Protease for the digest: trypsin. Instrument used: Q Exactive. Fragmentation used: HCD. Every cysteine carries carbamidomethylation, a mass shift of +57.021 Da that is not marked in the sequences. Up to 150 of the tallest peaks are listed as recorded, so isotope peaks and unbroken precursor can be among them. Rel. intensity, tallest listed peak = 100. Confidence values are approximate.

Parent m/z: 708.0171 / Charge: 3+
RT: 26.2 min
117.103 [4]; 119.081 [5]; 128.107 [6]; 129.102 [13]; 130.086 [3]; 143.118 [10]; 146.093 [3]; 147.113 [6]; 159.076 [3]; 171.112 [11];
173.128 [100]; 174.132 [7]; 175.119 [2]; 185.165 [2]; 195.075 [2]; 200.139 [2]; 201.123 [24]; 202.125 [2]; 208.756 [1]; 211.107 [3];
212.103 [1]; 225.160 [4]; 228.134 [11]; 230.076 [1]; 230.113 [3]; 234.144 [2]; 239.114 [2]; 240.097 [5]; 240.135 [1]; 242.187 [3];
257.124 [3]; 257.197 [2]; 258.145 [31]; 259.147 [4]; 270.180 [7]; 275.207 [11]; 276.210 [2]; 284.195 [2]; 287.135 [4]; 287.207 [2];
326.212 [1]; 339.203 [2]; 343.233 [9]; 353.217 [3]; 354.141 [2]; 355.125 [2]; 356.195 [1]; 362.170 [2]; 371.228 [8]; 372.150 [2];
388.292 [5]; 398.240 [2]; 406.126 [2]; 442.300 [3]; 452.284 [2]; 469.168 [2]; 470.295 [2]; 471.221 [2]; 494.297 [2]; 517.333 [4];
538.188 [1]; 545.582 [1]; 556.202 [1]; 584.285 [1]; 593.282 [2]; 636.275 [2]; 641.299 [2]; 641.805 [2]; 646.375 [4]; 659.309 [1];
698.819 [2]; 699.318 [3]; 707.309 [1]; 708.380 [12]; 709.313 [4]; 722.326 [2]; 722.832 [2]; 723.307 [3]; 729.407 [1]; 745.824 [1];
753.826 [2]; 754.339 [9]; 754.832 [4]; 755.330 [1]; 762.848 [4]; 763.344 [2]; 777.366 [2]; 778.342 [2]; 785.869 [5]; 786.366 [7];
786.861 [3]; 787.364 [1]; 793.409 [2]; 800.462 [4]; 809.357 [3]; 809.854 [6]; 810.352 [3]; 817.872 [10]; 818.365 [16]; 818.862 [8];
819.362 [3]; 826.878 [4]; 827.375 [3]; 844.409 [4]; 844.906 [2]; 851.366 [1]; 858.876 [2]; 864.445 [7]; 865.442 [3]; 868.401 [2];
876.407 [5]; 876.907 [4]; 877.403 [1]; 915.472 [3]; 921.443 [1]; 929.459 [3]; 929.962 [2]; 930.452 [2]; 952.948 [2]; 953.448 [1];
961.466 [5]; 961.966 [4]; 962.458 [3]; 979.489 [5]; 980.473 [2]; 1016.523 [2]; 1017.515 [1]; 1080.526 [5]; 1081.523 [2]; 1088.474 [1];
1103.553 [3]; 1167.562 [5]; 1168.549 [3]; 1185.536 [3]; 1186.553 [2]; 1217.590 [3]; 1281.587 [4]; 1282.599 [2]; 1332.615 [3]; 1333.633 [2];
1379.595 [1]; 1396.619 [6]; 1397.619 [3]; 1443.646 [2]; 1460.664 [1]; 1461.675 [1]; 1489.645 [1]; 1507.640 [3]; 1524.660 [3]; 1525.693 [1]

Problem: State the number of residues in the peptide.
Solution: 19 amino acid residues.

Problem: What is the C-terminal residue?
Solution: The residue is lysine (K).

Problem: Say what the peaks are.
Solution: 147.113 -> y1 | 275.207 -> y2 | 388.292 -> y3 | 517.333 -> y4 | 646.375 -> y5 | 793.409 -> y6 | 864.445 -> y7 | 979.489 -> y8 | 1080.526 -> y9 | 1167.562 -> y10 | 584.285 -> y10++ | 1281.587 -> y11 | 641.299 -> y11++ | 1396.619 -> y12 | 698.819 -> y12++ | 1524.660 -> y13 | 762.848 -> y13++ | 826.878 -> y14++ | 876.407 -> y15++ | 961.466 -> y17++ | 201.123 -> b2 | 258.145 -> b3 | 371.228 -> b4 | 470.295 -> b5 | 129.102 -> y1-H2O | 130.086 -> y1-NH3 | 257.197 -> y2-H2O | 915.472 -> y8-CH4SO | 1016.523 -> y9-CH4SO | 1103.553 -> y10-CH4SO | 1217.590 -> y11-CH4SO | 1379.595 -> y12-NH3 | 1507.640 -> y13-NH3 | 753.826 -> y13-H2O++ | 754.339 -> y13-NH3++ | 817.872 -> y14-H2O++ | 818.365 -> y14-NH3++ | 844.409 -> y15-CH4SO++ | 929.459 -> y17-CH4SO++ | 952.948 -> y17-NH3++ | 240.135 -> b3-H2O | 353.217 -> b4-H2O | 452.284 -> b5-H2O | 173.128 -> a2 | 343.233 -> a4 | 442.300 -> a5 | 143.118 -> int IG-CO | 171.112 -> int IG | 200.139 -> int VQ-CO | 228.134 -> int VQ | 230.076 -> int DN | 242.187 -> int IK | 257.124 -> int QQ | 270.180 -> int GLV | 284.195 -> int IGL | 356.195 -> int VQQ | 372.150 -> int QQD | 398.240 -> int GLVQ | 406.126 -> int M(ox)EE | 471.221 -> int VQQD | 174.132 -> a2 isotope | 202.125 -> b2 isotope | 259.147 -> b3 isotope | 276.210 -> y2 isotope | 641.805 -> y11++ isotope | 699.318 -> y12++ isotope | 763.344 -> y13++ isotope | 818.862 -> y14-NH3++ isotope | 819.362 -> y14-NH3++ 2nd isotope | 827.375 -> y14++ isotope | 844.906 -> y15-CH4SO++ isotope | 865.442 -> y7 isotope | 876.907 -> y15++ isotope | 877.403 -> y15++ 2nd isotope | 929.962 -> y17-CH4SO++ isotope | 953.448 -> y17-NH3++ isotope | 961.966 -> y17++ isotope | 1081.523 -> y9 isotope | 1282.599 -> y11 isotope | 1397.619 -> y12 isotope

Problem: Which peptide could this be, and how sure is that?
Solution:
* SIGLVQQDNSTDAM(ox)EEIKK, secure, 99%

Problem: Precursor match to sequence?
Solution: The theoretical m/z is 708.0159, which gives an error of +1.7 ppm.

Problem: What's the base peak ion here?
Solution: The peak at m/z 173.128 is assigned to a2, which represents the first 2 residues (SI), charge 1+, minus CO.